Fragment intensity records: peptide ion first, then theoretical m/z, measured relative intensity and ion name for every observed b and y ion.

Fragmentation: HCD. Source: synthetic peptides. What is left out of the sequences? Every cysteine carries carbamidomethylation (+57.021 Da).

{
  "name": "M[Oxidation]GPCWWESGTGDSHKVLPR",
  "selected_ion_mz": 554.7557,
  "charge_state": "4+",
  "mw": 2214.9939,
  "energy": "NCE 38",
  "m_z": [175.119,205.064,272.172,302.117,375.243,385.256,418.759,462.148,476.272,484.324,504.783,555.307,578.233,583.817,612.419,627.333,648.227,691.855,749.478,834.306,836.510,951.537,1008.559,1109.606,1166.628],
  "rel": [300,140,760,70,240,740,400,270,100,950,480,470,10,570,930,1000,280,220,300,150,340,110,220,50,50],
  "label": ["y1","b2","y2","b3","y6(2+)","y3","y7(2+)","b4","y8(2+)","y4","y9(2+)","y10(2+)","b15(3+)","y11(2+)","y5","y12(2+)","b5","y13(2+)","y6","b6","y7","y8","y9","y10","y11"]
}

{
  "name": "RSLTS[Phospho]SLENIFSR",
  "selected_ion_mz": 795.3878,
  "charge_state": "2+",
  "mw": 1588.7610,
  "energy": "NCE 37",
  "m_z": [175.119,244.140,262.151,357.224,409.219,458.272,522.303,636.346,765.389,878.473,954.429,1068.472],
  "rel": [1000,220,270,100,260,200,140,610,250,440,80,180],
  "label": ["y1","b2","y2","b3","y3","b4","y4","y5","y6","y7","b8","b9"]
}

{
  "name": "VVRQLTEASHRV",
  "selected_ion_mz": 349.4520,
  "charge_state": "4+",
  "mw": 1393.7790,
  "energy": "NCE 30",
  "m_z": [118.086,178.126,199.144,206.127,242.156,249.643,274.187,285.161,349.683,355.245,399.555,400.206,411.246,426.574,432.577,483.304,498.278,569.315,596.388,598.828,698.358,799.406],
  "rel": [10,10,40,180,30,290,180,350,40,120,120,130,490,70,140,150,1000,1000,30,70,420,120],
  "label": ["y1","b3(2+)","b2","y3(2+)","b4(2+)","y4(2+)","y2","y5(2+)","y6(2+)","b3","y10(3+)","y7(2+)","y3","b11(3+)","y11(3+)","b4","y4","y5","b5","y10(2+)","y6","y7"]
}

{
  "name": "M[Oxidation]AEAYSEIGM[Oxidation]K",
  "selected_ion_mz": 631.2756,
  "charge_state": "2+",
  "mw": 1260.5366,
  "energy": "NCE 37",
  "m_z": [147.113,219.080,294.148,348.122,351.170,419.159,464.254,522.239,593.296,680.328,843.392,914.429,1043.471,1114.509],
  "rel": [250,1000,200,720,670,150,380,130,140,420,270,240,110,50],
  "label": ["y1","b2","y2","b3","y3","b4","y4","y9(2+)","y5","y6","y7","y8","y9","y10"]
}

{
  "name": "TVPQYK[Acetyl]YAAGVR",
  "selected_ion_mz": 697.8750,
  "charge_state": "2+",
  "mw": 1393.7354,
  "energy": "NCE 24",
  "m_z": [201.123,589.298,597.817,636.346,806.452,969.515,1194.627],
  "rel": [20,20,1000,10,10,30,60],
  "label": ["b2","b5","y10(2+)","y6","y7","y8","y10"]
}

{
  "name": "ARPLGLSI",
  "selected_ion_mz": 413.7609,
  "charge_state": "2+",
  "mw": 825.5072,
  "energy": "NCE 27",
  "m_z": [132.102,219.134,228.146,248.156,304.698,348.214,438.282,495.304,599.376,608.388,695.420],
  "rel": [490,750,110,20,30,140,90,400,50,1000,710],
  "label": ["y1","y2","b2","b5(2+)","b6(2+)","b7(2+)","b4","b5","y6","b6","b7"]
}

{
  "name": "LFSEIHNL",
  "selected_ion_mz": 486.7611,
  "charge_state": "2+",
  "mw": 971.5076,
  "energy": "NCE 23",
  "m_z": [132.102,246.145,261.160,348.192,383.204,421.214,430.219,496.288,625.330,712.362,841.420,859.431],
  "rel": [20,10,300,30,80,40,50,60,60,1000,40,210],
  "label": ["y1","y2","b2","b3","y3","b7(2+)","y7(2+)","y4","y5","y6","b7","y7"]
}

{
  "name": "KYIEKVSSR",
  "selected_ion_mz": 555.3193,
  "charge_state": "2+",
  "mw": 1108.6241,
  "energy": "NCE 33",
  "m_z": [175.119,262.151,292.166,349.183,353.198,405.250,409.740,448.251,491.272,534.292,576.346,662.387,705.389,761.456,818.473,981.536],
  "rel": [60,20,130,130,20,110,90,220,310,50,400,40,660,30,1000,650],
  "label": ["y1","y2","b2","y3","y6(2+)","b3","y7(2+)","y4","y8(2+)","b4","y5","b5","y6","b6","y7","y8"]
}

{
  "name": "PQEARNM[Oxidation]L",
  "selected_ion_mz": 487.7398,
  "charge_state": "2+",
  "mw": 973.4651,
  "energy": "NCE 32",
  "m_z": [132.102,226.119,279.137,348.675,355.161,393.180,422.193,426.198,439.213,549.281,620.318,696.342,749.361,843.378,877.420],
  "rel": [30,570,20,70,100,20,130,20,40,70,320,40,1000,30,800],
  "label": ["y1","b2","y2","b6(2+)","b3","y3","b7(2+)","b4","y7(2+)","y4","y5","b6","y6","b7","y7"]
}

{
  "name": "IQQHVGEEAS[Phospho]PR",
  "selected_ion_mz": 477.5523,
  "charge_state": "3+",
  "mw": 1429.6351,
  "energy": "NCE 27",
  "m_z": [175.119,242.150,254.137,272.172,303.672,332.182,370.208,396.704,439.170,461.225,507.267,510.207,531.224,595.253,606.336,639.250,659.283,768.292,792.400,825.314,921.442,924.382,1061.441],
  "rel": [60,240,40,1000,40,20,20,40,40,60,190,80,190,170,20,80,270,30,50,400,20,130,50],
  "label": ["y1","b2","b4(2+)","y2","b5(2+)","b6(2+)","b3","b7(2+)","y3","b8(2+)","b4","y4","y9(2+)","y10(2+)","b5","y5","y11(2+)","y6","b7","y7","b8","y8","y9"]
}

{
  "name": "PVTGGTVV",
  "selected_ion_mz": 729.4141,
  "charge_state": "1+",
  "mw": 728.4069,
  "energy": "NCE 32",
  "m_z": [197.128,217.155,298.176,355.198,412.219,513.267,533.293,612.335],
  "rel": [825,111,1000,476,428,937,238,365],
  "label": ["b2","y2","b3","b4","b5","b6","y6","b7"]
}

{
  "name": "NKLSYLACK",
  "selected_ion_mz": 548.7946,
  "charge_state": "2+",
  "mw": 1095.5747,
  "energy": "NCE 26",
  "m_z": [147.113,243.145,307.143,356.229,378.181,443.261,491.265,491.773,606.325,654.328,719.409,741.360,790.446,854.444,950.476],
  "rel": [50,340,130,320,130,50,80,190,30,140,40,810,50,1000,40],
  "label": ["y1","b2","y2","b3","y3","b4","y4","y8(2+)","b5","y5","b6","y6","b7","y7","b8"]
}